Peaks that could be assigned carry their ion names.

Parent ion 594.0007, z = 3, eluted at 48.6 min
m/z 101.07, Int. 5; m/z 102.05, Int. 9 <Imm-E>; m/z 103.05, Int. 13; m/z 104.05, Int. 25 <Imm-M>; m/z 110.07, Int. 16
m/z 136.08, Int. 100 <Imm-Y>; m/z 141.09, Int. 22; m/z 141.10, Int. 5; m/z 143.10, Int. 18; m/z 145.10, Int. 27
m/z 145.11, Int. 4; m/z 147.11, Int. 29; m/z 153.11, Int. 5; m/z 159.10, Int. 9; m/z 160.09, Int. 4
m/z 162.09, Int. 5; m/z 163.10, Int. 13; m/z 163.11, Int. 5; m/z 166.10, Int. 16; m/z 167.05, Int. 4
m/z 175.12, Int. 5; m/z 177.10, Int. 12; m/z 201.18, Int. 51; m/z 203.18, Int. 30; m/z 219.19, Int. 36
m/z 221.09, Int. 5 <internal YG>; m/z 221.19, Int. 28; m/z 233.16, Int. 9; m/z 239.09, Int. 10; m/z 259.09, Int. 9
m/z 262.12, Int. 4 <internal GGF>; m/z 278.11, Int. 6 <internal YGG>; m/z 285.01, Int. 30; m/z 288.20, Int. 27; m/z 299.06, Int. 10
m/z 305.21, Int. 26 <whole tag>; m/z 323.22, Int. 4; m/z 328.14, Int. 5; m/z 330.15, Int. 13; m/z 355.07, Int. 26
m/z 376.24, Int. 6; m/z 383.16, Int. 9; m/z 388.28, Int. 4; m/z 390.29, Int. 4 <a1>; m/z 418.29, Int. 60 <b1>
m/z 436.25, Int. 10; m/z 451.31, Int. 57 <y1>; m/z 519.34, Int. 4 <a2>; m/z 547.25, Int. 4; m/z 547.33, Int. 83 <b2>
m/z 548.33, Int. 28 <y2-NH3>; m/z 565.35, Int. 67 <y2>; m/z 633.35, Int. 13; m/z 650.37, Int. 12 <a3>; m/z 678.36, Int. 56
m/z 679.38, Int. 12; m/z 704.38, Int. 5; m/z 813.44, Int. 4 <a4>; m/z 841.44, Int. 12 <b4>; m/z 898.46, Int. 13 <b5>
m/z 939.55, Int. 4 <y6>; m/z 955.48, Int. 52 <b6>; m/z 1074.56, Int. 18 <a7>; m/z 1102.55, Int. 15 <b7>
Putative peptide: (+304.21)-LEMYGGFLNK(+304.21) - very strong
PTMs: an iTRAQ 8-plex tag on the N-terminus and an iTRAQ 8-plex tag on K10; Calculated mass: 1778.9851 Da; Precursor error: -2.7 ppm; Matched intensity: 49%; Cleavages seen: 8 of 9; Measured neutral mass: 1778.980 Da; Residues whose order the peaks leave open: M3-Y4

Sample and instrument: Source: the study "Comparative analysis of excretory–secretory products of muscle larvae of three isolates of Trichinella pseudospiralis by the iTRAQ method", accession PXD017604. Source organism: Trichinella pseudospiralis. Excretory-secretory products of muscle larvae from three geographic isolates of Trichinella pseudospiralis (Russia, USA, Australia) were compared by iTRAQ-based quantitative proteomics. Each isolate was labelled with two iTRAQ channels, and all six were pooled, so every run holds all isolates. The sample: material: excretory-secretory products of muscle larvae; time: muscle larva stage; isolates mixed: USA, Australia, Russia (2 channels each). The enzyme used for digestion was trypsin. Spectra from Q Exactive.